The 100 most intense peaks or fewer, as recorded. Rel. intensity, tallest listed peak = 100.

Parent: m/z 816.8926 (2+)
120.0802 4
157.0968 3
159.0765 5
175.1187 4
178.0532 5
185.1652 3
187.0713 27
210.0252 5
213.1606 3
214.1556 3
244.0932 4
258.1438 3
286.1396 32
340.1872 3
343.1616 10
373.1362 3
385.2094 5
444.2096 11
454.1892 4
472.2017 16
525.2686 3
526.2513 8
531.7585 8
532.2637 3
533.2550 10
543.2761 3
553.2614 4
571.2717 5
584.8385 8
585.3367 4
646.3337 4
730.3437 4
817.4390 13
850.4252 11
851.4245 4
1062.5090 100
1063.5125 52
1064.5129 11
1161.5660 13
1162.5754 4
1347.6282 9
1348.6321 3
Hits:
1. GEVGEVPDGFLAEGEK [99%]
Calculated monoisotopic mass: 1631.7679 Da
Precursor error: +1.7 ppm
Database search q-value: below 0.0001
Protein: LmbE family protein (RAM_35985, A0A9R0P3Q7)
Protein's organism: Amycolatopsis mediterranei
Observed mass: 1631.771 Da
Residues the ladder does not order: G1-E2, P7-D8, G9-F10, A12-K16
Peak identities: 533.2550 -> y(5), 646.3337 -> y(6), 850.4252 -> y(8), 1062.5090 -> y(10), 531.7585 -> y(10)++, 1161.5660 -> y(11), 1347.6282 -> y(13), 187.0713 -> b(2), 286.1396 -> b(3), 343.1616 -> b(4), 472.2017 -> b(5), 571.2717 -> b(6), 444.2096 -> y(4)-H2O, 454.1892 -> b(5)-H2O, 553.2614 -> b(6)-H2O, 159.0765 -> a(2), 258.1438 -> a(3), 543.2761 -> a(6), 157.0968 -> internal VG, 385.2094 -> internal VGEV, 120.0802 -> immonium F, 532.2637 -> y(10)++ isotope, 851.4245 -> y(8) isotope, 1063.5125 -> y(10) isotope, 1064.5129 -> y(10) 2nd isotope, 1162.5754 -> y(11) isotope, 1348.6321 -> y(13) isotope

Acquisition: The sample comes from Amycolatopsis mediterranei S699. Cells lysed in SDS/DTT buffer with heat-freeze cycles and bead beating, acetone/TCA precipitation, trypsin digestion (in-solution or in-gel), nanoLC C18 reversed-phase with data-dependent MS/MS on an Orbitrap. Protease for the digest: trypsin. The instrument in this experiment was Q Exactive.